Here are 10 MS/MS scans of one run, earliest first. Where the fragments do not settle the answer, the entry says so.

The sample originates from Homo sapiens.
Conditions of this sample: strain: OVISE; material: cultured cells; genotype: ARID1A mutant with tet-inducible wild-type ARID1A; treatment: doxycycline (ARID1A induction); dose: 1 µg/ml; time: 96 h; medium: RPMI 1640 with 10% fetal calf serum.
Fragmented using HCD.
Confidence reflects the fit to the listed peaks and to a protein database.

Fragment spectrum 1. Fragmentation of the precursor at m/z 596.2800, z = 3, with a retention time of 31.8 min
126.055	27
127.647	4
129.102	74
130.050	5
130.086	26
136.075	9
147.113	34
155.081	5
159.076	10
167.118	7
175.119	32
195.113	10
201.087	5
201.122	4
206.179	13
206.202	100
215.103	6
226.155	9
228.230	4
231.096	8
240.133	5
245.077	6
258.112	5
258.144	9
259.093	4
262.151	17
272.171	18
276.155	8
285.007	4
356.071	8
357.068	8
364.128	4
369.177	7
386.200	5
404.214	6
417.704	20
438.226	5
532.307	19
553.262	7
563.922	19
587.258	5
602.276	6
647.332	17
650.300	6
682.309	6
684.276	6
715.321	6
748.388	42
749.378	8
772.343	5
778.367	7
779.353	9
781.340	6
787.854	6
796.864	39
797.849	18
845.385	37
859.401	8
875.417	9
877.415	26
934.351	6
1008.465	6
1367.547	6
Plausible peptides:
* PPPKDDEMETDKQEK [near certain, 99%]
Peak annotations: 147.113 y_1, 276.155 y_2, 404.214 y_3, 532.307 y_4, 647.332 y_5, 748.388 y_6, 877.415 y_7, 1008.465 y_8, 1367.547 y_11, 684.276 y_11²⁺, 796.864 y_13²⁺, 845.385 y_14²⁺, 563.922 y_14³⁺, 195.113 b_2, 779.353 b_7, 129.102 y_1-H2O, 130.086 y_1-NH3, 258.144 y_2-H2O, 386.200 y_3-H2O, 859.401 y_7-H2O, 787.854 y_13-H2O²⁺, 167.118 a_2, 553.262 internal PPKDD

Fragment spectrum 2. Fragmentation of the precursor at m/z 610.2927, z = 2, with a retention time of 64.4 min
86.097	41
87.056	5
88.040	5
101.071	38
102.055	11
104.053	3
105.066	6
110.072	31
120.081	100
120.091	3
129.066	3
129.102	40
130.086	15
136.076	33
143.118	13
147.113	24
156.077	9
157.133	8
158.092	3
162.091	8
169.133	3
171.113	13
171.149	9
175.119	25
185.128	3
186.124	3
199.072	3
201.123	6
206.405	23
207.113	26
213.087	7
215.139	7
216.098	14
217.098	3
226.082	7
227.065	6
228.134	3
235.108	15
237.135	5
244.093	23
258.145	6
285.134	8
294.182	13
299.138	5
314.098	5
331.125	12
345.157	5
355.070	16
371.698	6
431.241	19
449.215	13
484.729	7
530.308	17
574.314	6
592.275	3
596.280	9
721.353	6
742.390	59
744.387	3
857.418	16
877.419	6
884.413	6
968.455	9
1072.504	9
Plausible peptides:
* FSQDPDVHFK [near certain, 99%]
Peak annotations: 147.113 y_1, 294.182 y_2, 431.241 y_3, 530.308 y_4, 742.390 y_6, 371.698 y_6²⁺, 857.418 y_7, 1072.504 y_9, 235.108 b_2, 129.102 y_1-H2O, 130.086 y_1-NH3, 968.455 y_8-NH3, 484.729 y_8-NH3²⁺, 217.098 b_2-H2O, 345.157 b_3-H2O, 207.113 a_2, 213.087 internal DP, 216.098 internal SQ, 237.135 internal VH, 244.093 internal QD, 285.134 internal HF, 331.125 internal SQD, 449.215 internal PDVH, 596.280 internal PDVHF, 88.040 immonium D, 101.071 immonium Q, 110.072 immonium H, 120.081 immonium F

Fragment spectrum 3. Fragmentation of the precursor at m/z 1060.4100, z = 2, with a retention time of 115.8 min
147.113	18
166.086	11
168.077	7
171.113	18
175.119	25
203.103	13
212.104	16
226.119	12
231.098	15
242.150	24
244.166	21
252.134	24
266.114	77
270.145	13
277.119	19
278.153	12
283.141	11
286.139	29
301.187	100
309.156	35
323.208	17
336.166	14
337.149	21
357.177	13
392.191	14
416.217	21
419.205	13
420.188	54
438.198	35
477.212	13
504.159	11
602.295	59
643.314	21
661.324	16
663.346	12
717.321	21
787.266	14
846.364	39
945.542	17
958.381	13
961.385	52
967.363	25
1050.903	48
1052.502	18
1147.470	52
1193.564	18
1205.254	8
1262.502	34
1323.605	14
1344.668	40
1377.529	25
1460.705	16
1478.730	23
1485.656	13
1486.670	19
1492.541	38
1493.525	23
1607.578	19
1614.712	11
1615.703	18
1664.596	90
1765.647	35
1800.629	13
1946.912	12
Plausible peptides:
* QGPATGDDDDWDEDWDGPK isolated at M+1 [very likely, 90%]
Peak annotations: 147.113 y_1, 244.166 y_2, 301.187 y_3, 416.217 y_4, 602.295 y_5, 717.321 y_6, 846.364 y_7, 961.385 y_8, 1147.470 y_9, 1262.502 y_10, 1377.529 y_11, 1492.541 y_12, 1607.578 y_13, 1664.596 y_14, 1765.647 y_15, 283.141 b_3, 168.077 b_2-H2O, 266.114 b_3-NH3, 336.166 b_4-H2O, 337.149 b_4-NH3, 438.198 b_5-NH3, 1800.629 b_16-H2O, 1050.903 precursor-H2O²⁺, 226.119 internal GPA, 252.134 internal PAT-H2O, 270.145 internal PAT

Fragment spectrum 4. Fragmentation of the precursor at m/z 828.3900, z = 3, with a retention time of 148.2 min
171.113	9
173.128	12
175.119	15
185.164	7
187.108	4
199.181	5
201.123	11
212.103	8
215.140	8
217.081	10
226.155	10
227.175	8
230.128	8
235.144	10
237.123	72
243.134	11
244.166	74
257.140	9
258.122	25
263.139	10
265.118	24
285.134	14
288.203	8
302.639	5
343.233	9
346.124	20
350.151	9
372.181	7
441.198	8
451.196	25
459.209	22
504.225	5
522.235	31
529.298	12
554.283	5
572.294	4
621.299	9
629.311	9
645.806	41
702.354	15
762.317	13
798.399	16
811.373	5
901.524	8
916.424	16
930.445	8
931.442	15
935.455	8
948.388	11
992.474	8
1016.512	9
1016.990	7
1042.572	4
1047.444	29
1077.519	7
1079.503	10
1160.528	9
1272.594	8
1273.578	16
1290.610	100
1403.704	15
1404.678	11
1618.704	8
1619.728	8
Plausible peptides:
* TYWAVSEELLPNSGHGPDGEVPK isolated at M+1 [very likely, 90%]
Peak annotations: 244.166 y_2, 343.233 y_3, 529.298 y_5, 798.399 y_8, 935.455 y_9, 992.474 y_10, 1290.610 y_13, 645.806 y_13²⁺, 702.354 y_14²⁺, 931.442 y_18²⁺, 1016.512 y_20²⁺, 265.118 b_2, 451.196 b_3, 522.235 b_4, 621.299 b_5, 1079.503 b_9, 226.155 y_2-H2O, 1272.594 y_13-H2O, 1273.578 y_13-NH3, 504.225 b_4-H2O, 237.123 a_2, 171.113 internal AV, 187.108 internal VS, 199.181 internal LL-CO, 212.103 internal PN, 215.140 internal EL-CO, 217.081 internal SE, 227.175 internal LL, 230.128 internal WA-CO, 243.134 internal EL, 258.122 internal WA, 346.124 internal SEE, 350.151 internal YW, 459.209 internal SEEL

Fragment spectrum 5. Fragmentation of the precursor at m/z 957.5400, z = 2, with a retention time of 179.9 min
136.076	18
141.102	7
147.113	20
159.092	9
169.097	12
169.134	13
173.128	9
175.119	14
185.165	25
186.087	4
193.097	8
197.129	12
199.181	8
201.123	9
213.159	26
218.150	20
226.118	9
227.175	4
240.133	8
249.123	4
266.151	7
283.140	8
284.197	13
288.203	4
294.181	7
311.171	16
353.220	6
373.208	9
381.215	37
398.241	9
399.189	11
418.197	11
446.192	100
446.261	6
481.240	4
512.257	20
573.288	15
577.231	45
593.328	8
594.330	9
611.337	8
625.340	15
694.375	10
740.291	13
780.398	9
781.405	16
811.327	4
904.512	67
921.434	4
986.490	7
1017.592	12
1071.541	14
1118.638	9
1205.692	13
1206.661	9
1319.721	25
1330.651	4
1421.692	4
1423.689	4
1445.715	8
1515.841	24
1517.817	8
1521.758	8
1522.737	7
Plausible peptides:
* VIANPVNSTIPITAEVFK isolated at M+1 [very likely, 90%]
Peak annotations: 147.113 y_1, 294.181 y_2, 593.328 y_5, 694.375 y_6, 904.512 y_8, 1017.592 y_9, 1118.638 y_10, 1319.721 y_12, 1515.841 y_14, 213.159 b_2, 284.197 b_3, 398.241 b_4, 594.330 y_11-H2O²⁺, 381.215 b_4-NH3, 185.165 a_2, 283.140 internal ANP, 311.171 internal NPV, 611.337 internal PITAEV

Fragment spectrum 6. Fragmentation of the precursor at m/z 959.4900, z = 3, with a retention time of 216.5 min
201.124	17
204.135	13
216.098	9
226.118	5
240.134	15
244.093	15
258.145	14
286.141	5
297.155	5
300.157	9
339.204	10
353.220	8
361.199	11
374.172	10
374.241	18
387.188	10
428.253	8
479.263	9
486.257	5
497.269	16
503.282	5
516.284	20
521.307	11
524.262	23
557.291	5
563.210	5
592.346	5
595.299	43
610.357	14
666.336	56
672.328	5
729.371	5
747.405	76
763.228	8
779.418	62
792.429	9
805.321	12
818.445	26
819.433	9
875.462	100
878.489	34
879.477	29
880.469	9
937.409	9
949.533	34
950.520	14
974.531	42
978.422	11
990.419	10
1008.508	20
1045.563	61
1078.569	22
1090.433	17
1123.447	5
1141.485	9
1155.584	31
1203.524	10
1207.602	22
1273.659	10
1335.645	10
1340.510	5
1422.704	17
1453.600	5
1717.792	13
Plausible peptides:
* GLSVASIGDINQDGFQDIAVGAPFEGLGK isolated at M+1 [very likely, 90%]
Peak annotations: 204.135 y_2, 374.241 y_4, 503.282 y_5, 747.405 y_7, 818.445 y_8, 875.462 y_9, 974.531 y_10, 1045.563 y_11, 258.145 b_3, 428.253 b_5, 1717.792 b_17, 486.257 y_5-NH3, 240.134 b_3-H2O, 339.204 b_4-H2O, 497.269 b_6-H2O, 610.357 b_7-H2O, 216.098 internal QD-CO, 226.118 internal GAP, 244.093 internal QD, 286.141 internal IGD, 300.157 internal DIA, 374.172 internal PFE
Probable second peptide in the scan: SLGEVAC(+57.02)GYADGC(+57.02)LSQEEAVLAAYWR/3 at m/z 959.11, with 201.124 b_2, 361.199 y_2, 387.188 b_4, 524.262 y_3, 557.291 b_6, 595.299 y_4, 666.336 y_5, 779.418 y_6, 878.489 y_7, 937.409 b_9, 1078.569 y_9, 1422.704 y_12, 1453.600 b_14

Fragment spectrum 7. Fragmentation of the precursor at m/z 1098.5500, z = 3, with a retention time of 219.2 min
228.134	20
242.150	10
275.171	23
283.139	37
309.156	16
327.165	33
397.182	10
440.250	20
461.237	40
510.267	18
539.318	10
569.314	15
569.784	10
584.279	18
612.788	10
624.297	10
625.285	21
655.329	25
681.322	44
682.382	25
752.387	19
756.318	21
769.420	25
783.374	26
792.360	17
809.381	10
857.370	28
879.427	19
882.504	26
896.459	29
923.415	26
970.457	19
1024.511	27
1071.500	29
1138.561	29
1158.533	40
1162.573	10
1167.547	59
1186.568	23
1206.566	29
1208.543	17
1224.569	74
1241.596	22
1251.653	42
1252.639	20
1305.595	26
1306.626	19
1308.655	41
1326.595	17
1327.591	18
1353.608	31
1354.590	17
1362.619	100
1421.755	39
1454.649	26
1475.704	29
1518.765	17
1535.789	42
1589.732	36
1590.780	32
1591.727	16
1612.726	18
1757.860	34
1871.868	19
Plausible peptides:
* FQEHLQLQNLGINPANIGFSTLTMESDKF isolated at M+1 [very likely, 90%]
Peak annotations: 625.285 y_5, 756.318 y_6, 857.370 y_7, 970.457 y_8, 1071.500 y_9, 1158.533 y_10, 1305.595 y_11, 1362.619 y_12, 1475.704 y_13, 1589.732 y_14, 1757.860 y_16, 879.427 y_16²⁺, 1871.868 y_17, 655.329 b_5, 783.374 b_6, 896.459 b_7, 1024.511 b_8, 1138.561 b_9, 569.784 b_9²⁺, 1251.653 b_10, 1308.655 b_11, 1421.755 b_12, 1535.789 b_13, 1518.765 b_13-NH3, 228.134 internal NL, 242.150 internal LQ, 283.139 internal NPA, 397.182 internal NPAN

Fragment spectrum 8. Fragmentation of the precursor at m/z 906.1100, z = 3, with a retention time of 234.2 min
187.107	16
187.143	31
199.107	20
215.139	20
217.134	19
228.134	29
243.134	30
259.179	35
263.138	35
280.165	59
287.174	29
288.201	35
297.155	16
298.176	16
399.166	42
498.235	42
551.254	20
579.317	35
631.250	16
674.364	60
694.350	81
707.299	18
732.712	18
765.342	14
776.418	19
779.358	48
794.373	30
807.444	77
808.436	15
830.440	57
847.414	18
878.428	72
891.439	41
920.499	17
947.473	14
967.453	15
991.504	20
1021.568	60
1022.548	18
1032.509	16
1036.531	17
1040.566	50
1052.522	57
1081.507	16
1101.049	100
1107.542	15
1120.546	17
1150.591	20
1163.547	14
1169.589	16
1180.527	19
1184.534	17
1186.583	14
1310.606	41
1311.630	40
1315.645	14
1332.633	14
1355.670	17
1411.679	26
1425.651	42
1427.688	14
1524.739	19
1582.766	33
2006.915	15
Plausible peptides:
* SMPTVPPPEELLDC(+57.02)ETLIDQYLR [very likely, 90%]
Peak annotations: 288.201 y_2, 579.317 y_4, 694.350 y_5, 807.444 y_6, 1021.568 y_8, 1150.591 y_9, 1425.651 y_11, 1052.522 y_17²⁺, 1101.049 y_18²⁺, 399.166 b_4-H2O, 498.235 b_5-H2O, 280.165 internal PTV-H2O, 298.176 internal PTV

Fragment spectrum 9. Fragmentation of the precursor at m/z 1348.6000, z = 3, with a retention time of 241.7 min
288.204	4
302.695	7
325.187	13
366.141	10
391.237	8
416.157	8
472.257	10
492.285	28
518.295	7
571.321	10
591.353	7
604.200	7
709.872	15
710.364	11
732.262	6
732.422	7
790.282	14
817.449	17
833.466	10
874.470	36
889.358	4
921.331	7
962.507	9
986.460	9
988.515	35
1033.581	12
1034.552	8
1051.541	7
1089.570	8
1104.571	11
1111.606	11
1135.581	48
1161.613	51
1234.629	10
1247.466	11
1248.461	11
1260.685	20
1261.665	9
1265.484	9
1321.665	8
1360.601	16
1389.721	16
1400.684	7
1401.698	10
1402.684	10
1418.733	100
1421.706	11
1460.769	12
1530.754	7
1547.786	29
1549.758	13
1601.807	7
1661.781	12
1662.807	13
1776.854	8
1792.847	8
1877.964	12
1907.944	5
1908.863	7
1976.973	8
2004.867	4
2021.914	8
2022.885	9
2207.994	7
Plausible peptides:
* MFSYDNYEGSAPNLFVWNDMN(+0.98)EPSVFNGPEVTMLK [likely, 70%]
* MFSYDNYEGSAPN(+0.98)LFVWNDMNEPSVFNGPEVTMLK [long shot, 15%]
* MFSYDNYEGSAPNLFVWNDMNEPSVFNGPEVTMLK isolated at M+1 [long shot, 10%]
Peak annotations (best match): 391.237 y_3, 492.285 y_4, 591.353 y_5, 817.449 y_7, 874.470 y_8, 988.515 y_9, 1135.581 y_10, 1321.665 y_12, 1418.733 y_13, 709.872 y_13²⁺, 1547.786 y_14, 1662.807 y_15, 1908.863 y_17, 921.331 b_7, 1265.484 b_11, 1401.698 y_13-NH3, 1530.754 y_14-NH3, 1247.466 b_11-H2O, 1248.461 b_11-NH3, 2004.867 b_17-NH3, 325.187 internal PNL, 416.157 internal WND, 472.257 internal PNLF, 571.321 internal PNLFV

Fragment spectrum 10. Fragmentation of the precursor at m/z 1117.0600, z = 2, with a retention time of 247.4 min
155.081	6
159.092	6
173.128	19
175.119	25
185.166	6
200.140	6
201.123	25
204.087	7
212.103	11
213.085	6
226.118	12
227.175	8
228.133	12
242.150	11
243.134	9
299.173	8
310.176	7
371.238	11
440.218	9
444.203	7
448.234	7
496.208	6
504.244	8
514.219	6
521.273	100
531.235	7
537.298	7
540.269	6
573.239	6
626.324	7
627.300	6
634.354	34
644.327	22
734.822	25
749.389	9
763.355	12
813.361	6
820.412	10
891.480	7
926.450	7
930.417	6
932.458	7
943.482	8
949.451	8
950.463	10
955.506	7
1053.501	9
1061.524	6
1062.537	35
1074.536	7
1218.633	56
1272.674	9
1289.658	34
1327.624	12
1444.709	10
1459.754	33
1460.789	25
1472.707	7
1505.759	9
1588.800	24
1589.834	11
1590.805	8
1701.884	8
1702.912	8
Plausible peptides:
* SLESNLEGLAGVLEADLPNYK isolated at M+1 [likely, 80%]
* SLESN(+0.98)LEGLAGVLEADLPNYK [long shot, 10%]
The 1 Da shift has two readings: isotope or deamidation.
Peak annotations (best match): 310.176 y_2, 521.273 y_4, 634.354 y_5, 749.389 y_6, 820.412 y_7, 949.451 y_8, 1062.537 y_9, 1218.633 y_11, 1289.658 y_12, 1459.754 y_14, 1588.800 y_15, 1701.884 y_16, 201.123 b_2, 531.235 b_5, 644.327 b_6, 943.482 b_9, 504.244 y_4-NH3, 514.219 b_5-NH3, 626.324 b_6-H2O, 627.300 b_6-NH3, 813.361 b_8-NH3, 926.450 b_9-NH3, 1053.501 b_11-H2O, 173.128 a_2, 200.140 internal NL-CO, 212.103 internal PN, 228.133 internal NL, 242.150 internal GLA, 243.134 internal LE, 444.203 internal LESN, 950.463 y_8 M+1